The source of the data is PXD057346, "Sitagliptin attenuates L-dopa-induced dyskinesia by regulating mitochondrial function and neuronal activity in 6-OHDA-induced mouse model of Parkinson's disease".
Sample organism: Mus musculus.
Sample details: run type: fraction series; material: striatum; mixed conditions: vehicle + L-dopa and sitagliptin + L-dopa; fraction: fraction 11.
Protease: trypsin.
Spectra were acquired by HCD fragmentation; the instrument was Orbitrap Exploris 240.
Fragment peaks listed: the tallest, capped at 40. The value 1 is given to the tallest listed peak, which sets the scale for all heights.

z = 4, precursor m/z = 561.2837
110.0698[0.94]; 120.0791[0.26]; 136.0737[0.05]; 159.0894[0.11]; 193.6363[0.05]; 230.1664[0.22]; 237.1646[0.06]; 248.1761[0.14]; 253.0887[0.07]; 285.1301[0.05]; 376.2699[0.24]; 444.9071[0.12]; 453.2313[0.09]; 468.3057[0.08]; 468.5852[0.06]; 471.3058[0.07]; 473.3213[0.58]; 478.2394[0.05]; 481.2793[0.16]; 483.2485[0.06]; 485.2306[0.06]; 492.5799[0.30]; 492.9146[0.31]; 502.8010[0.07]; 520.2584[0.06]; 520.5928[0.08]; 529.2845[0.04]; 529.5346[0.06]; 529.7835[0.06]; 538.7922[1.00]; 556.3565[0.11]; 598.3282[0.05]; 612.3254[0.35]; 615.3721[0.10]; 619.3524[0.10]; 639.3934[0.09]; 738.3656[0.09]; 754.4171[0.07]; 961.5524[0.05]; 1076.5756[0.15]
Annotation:
376.27 y1 +K[+229.1629]
473.32 y2 +P
237.16 y2 2+
193.64 b1 2+ +[+229.1629]-R
961.55 b6
481.28 b6 2+
1076.58 b7 +D
538.79 b7 2+
612.33 b8 2+ +F
738.37 b10 2+ +HD
492.58 b10 3+
556.36 y3-CH4SO
468.31 b2-NH3
615.37 b3-NH3
529.78 b7-H2O 2+
253.09 HD internal
285.13 FH internal
110.07 imm(H)
120.08 imm(F)
230.17 intact tag
492.91 b10 3+ isotope
Candidate peptides:
1. [+229.1629]-RVFITDDFHDM[+15.9949]M[+15.9949]PK[+229.1629] [confident, 99%]
Elemental formula: C94[13C]8H158N22[15N]2O28S2
Precursor mass error: -12.1 ppm
Bond coverage: 7 of 13
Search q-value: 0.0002
From protein: Endoplasmin (Hsp90b1, P08113)
Location: 415-428